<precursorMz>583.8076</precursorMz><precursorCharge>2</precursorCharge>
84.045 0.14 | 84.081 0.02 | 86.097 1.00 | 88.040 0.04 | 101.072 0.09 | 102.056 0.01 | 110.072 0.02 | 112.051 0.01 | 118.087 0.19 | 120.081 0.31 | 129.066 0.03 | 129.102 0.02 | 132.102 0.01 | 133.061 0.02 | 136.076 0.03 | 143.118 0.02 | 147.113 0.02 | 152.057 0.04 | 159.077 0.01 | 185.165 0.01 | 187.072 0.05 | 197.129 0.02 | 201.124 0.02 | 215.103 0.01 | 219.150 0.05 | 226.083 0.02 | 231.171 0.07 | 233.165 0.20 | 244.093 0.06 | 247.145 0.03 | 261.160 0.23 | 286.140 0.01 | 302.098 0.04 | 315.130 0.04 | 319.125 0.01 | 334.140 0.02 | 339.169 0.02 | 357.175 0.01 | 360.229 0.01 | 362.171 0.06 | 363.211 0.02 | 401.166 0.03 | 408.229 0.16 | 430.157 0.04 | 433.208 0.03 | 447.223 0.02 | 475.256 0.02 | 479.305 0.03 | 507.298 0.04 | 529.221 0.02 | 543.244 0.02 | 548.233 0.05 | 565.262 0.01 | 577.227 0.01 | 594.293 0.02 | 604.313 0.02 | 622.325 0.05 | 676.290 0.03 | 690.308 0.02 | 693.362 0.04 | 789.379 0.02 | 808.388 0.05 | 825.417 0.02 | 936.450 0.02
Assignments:
118.087: y1 +V
231.171: y2 +I
261.160: b2 +FL
408.229: b3 +F
507.298: b4 +V
622.325: b5 +D
693.362: b6 +A
808.388: b7 +D
936.450: b8 +Q
604.313: b5-H2O
233.165: a2
479.305: a4
159.077: internal DA-CO
187.072: internal DA
215.103: internal VD
219.150: internal FV-CO
244.093: internal DQ
247.145: internal FV
286.140: internal VDA
302.098: internal DAD
315.130: internal ADQ
357.175: internal DQI
360.229: internal LFV
362.171: internal FVD
401.166: internal VDAD
430.157: internal DADQ
433.208: internal FVDA
475.256: internal LFVD
84.045: Imm-Q-NH3
86.097: Imm-L/I
88.040: Imm-D
101.072: Imm-Q
120.081: Imm-F
Suggested sequence: FLFVDADQIV, probability 0.99
Theoretical neutral mass: 1165.6019 Da
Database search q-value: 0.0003

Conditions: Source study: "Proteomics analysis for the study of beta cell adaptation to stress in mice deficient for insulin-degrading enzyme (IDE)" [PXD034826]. Sampled organism(s): Mus musculus. Experimental condition: strain: NOD; material: pancreatic islets. The peptides come from proteins digested with trypsin. Mass spectrometer used: timsTOF. Peaks come from MaxQuant's processed lists, in which most multiply charged fragments are given as 1+.